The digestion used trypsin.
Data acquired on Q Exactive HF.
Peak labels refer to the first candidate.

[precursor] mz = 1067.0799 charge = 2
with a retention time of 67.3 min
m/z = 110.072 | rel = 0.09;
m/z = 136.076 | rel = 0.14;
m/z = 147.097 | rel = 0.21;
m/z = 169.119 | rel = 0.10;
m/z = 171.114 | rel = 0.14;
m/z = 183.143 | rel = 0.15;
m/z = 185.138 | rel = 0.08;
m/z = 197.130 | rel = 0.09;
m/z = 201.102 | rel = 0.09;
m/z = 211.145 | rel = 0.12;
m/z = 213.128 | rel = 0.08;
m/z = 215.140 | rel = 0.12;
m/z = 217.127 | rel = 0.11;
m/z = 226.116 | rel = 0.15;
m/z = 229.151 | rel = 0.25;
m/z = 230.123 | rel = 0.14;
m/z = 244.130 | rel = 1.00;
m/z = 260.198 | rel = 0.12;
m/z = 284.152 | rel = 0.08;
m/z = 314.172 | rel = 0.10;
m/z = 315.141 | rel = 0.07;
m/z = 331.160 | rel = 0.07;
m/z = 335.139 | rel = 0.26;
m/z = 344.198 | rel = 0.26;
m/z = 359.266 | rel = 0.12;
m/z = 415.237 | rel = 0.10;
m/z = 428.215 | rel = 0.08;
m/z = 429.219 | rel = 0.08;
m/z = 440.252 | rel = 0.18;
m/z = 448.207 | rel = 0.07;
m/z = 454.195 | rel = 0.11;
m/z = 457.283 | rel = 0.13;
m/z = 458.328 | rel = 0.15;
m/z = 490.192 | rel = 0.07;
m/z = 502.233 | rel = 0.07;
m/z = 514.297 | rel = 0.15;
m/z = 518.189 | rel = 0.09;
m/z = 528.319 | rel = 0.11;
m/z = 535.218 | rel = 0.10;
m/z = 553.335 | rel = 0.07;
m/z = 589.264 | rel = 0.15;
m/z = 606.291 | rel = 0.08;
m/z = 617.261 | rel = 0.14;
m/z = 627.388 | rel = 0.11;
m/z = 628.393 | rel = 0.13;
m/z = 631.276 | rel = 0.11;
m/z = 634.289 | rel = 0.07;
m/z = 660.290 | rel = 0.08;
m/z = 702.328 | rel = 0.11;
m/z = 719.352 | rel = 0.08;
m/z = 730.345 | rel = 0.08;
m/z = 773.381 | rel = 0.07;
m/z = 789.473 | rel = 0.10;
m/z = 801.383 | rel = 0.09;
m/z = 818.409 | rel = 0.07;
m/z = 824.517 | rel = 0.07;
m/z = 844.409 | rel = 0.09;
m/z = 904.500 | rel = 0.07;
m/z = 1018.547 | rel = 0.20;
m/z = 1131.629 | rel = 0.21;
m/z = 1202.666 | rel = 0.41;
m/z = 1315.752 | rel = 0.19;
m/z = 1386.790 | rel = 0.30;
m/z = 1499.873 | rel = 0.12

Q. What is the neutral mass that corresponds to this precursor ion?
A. 2132.145 Da, from (m/z − 1.00728) × 2.

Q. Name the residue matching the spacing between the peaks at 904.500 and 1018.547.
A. Taking the difference yields 114.047, in agreement with asparagine (N), residue mass 114.043.

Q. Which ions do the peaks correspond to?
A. 260.198 [y2 +IK]; 359.266 [y3 +V]; 789.473 [y7]; 904.500 [y8 +D]; 1018.547 [y9 +N]; 1131.629 [y10 +L]; 1202.666 [y11 +A]; 1315.752 [y12 +I]; 1386.790 [y13 +A]; 1499.873 [y14 +I]; 171.114 [b2 +VA]; 634.289 [b6]; 818.409 [b8 +IA]; 454.195 [b5-NH3]; 617.261 [b6-NH3]; 730.345 [b7-NH3]; 801.383 [b8-NH3]; 606.291 [a6]; 335.139 [internal NGY]; 136.076 [Imm-Y]

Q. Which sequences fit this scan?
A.
- VAENGYIAIALNDTTEVVIK (high, 99%)

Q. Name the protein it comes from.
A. Sec translocon accessory complex subunit YajC (yajC, P0ADZ9, Escherichia coli), residues 75 to 94.

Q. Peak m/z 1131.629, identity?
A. mz=1131.629; ion=y10; description=the last 10 residues (LNDTTEVVIK), charge 1+

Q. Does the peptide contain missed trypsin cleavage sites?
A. None were missed.

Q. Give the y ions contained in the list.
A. y2, y3, y7, y8, y9, y10, y11, y12, y13 and y14.